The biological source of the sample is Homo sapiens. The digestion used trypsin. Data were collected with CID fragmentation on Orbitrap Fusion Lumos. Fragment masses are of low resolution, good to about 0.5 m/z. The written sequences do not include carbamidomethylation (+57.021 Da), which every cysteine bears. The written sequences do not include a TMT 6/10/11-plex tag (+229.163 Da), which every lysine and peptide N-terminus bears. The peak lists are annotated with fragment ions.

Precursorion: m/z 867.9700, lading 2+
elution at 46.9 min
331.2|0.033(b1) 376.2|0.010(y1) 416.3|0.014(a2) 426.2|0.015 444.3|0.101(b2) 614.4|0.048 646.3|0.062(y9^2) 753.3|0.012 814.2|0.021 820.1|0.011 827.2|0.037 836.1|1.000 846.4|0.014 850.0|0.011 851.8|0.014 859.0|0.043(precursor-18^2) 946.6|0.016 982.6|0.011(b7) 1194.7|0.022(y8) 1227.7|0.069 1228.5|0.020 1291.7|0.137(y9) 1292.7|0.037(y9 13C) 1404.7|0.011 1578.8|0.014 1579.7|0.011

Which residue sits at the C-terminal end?
K, lysine.

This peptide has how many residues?
Number of residues: 11.

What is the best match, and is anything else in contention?
TLPPSQEEM(ox)TK (prob. 99%)

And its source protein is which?
Immunoglobulin heavy constant gamma 4 (IGHG4, P01861), residues 230 to 240.